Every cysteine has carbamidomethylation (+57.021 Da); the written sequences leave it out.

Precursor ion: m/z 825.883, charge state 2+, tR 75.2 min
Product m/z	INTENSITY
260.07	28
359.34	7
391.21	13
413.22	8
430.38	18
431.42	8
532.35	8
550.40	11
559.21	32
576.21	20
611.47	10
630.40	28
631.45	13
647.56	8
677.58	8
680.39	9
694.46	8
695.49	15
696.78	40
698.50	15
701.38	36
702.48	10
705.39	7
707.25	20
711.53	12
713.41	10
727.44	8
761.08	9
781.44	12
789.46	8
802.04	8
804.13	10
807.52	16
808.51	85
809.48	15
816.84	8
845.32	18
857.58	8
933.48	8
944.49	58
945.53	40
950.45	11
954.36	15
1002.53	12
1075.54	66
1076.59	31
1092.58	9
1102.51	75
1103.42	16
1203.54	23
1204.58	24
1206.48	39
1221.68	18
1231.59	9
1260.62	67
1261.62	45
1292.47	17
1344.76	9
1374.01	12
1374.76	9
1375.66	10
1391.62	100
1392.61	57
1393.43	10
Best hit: MQMGQMNEAAEAVLK - 99%
Modifications: none; Matched intensity: 58%; Protein's organism: Myxococcus xanthus; Observed mass: 1649.751 Da; Termini: one end was not made by the enzyme
Labelled peaks:
m/z 260.07: b2
m/z 359.34: y3
m/z 391.21: b3
m/z 413.22: y4-NH3
m/z 430.38: y4
m/z 559.21: b5-NH3 or y5
m/z 576.21: b5
m/z 630.40: y6
m/z 631.45: y6 isotope
m/z 696.78: y13++
m/z 701.38: y7
m/z 702.48: y7 isotope
m/z 707.25: b6
m/z 816.84: precursor-H2O++
m/z 933.48: b8-NH3
m/z 944.49: y9
m/z 945.53: y9 isotope
m/z 950.45: b8
m/z 1075.54: y10
m/z 1076.59: y10 isotope
m/z 1203.54: y11
m/z 1260.62: y12
m/z 1261.62: y12 isotope
m/z 1292.47: b12
m/z 1391.62: y13
m/z 1392.61: y13 isotope

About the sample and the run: The sample was sourced from Myxococcus xanthus DK 1622. Experimental condition: strain: DK1622; material: colony cells from interaction zone; medium: CTT agar (1.5%); pairing: wild type with wild type (non-boundary); genotype: wild type. The enzyme used for digestion was trypsin. Acquisition: CID on LTQ Orbitrap Velos. Expect fragment mass errors of up to 0.5 m/z.